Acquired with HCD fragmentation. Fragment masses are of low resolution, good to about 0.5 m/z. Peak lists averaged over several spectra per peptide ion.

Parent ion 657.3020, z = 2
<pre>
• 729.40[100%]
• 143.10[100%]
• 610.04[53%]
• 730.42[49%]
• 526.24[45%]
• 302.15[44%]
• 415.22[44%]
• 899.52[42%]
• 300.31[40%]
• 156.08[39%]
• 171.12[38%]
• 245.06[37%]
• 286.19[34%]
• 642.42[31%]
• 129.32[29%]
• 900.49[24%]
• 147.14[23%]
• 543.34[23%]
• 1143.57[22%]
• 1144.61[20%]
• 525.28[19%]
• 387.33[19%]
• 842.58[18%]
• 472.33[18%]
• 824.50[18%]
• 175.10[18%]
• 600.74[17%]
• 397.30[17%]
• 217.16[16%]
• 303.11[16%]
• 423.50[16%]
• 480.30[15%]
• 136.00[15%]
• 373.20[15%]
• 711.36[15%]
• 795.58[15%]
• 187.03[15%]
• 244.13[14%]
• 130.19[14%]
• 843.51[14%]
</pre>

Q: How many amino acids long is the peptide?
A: 13 residues in total.

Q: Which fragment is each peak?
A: a2+ at 143.10; y1+ at 156.08; b2+ at 171.12; b3+ at 286.19; y3+ at 300.31; a4+ at 387.33; b4-H2O+ at 397.30; y4+ or b4+ at 415.22; b5+ at 472.33; y5-H2O+ at 525.28; y5-NH3+ at 526.24; y5+ at 543.34; y6+ at 642.42; y7-H2O+ at 711.36; y7+ at 729.40; y7+ M+1 at 730.42; y8-H2O+ at 824.50; y8+ at 842.58; y9+ at 899.52; y9+ M+1 at 900.49; y11+ at 1143.57; y11+ M+1 at 1144.61

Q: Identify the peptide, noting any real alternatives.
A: AVDEGISVQDGSH
ID confidence: high

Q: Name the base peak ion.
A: What appears at m/z 729.40 is y7+, namely the last 7 residues (SVQDGSH), charge 1+.

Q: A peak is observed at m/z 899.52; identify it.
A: m/z 899.52 is identified as y9+, representing the last 9 residues (GISVQDGSH), charge 1+.

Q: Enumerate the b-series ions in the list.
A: b2, b3 and b5.

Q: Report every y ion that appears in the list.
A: y1, y3, y5, y6, y7, y8, y9 and y11.